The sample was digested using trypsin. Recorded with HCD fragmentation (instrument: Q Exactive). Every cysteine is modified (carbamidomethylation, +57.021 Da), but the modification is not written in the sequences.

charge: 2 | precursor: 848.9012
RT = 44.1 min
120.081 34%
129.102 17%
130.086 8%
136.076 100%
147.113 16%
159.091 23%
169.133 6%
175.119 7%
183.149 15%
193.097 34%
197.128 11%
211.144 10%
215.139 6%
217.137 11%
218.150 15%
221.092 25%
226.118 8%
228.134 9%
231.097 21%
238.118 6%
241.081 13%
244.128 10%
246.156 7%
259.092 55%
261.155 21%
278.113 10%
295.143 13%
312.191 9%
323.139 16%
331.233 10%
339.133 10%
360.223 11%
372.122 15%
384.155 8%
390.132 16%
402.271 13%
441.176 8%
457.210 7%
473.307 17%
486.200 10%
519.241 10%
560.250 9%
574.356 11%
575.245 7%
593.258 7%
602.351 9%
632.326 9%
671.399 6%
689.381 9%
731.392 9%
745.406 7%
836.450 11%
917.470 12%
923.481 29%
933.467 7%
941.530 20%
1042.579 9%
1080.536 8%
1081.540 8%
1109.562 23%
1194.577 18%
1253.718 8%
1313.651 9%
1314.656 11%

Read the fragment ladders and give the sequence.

Taking the precursor at m/z 848.9012 with its charge of 2+, we get a neutral mass of 1695.788 Da.

y ions: C-terminus first, starting mass water plus a proton (19.018):
y1 147.113: +128.095 = K
y2 261.155: +114.042 = N
y3 360.223: +99.068 = V
y4 473.307: +113.084 = L/I
y5 602.351: +129.044 = E
y6 731.392: +129.041 = E
y7 917.470: +186.078 = W
y8 1080.536: +163.066 = Y
y9 1194.577: +114.041 = N
MH+ - last y ion: 502.22 = residues left unassigned

b ions: N-terminus first, starting mass one proton (1.007):
b2 259.092: +258.085 = tentatively E + E
b3 390.132: +131.040 = M

Across the two ladders, b 390.132 to the complement of y 1194.577: 113.09 = L/I

Putting the steps together: [gap 258.085]MLNYWEELVNK. This is not a full sequence. Any L could be I.

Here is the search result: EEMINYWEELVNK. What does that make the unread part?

258.085: EE, 258.085 by calculation
Calculated mass 1695.781 Da; observed 1695.788 Da.

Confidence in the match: confident
Annotated peaks:
- 136.076: imm. Y
- 259.092: b2
- 159.091: imm. W
- 261.155: y2
- 231.097: a2
- 1194.577: y9
- 129.102: y1-H2O
- 473.307: y4
- 390.132: b3
- 147.113: y1
- 372.122: b3-H2O
- 241.081: b2-H2O
- 917.470: y7
- 360.223: y3
- 278.113: int(NY)
- 244.128: y2-NH3
- 731.392: y6
- 602.351: y5
- 228.134: int(IN)
- 1081.540: y8 isotope
- 1080.536: y8
- 130.086: y1-NH3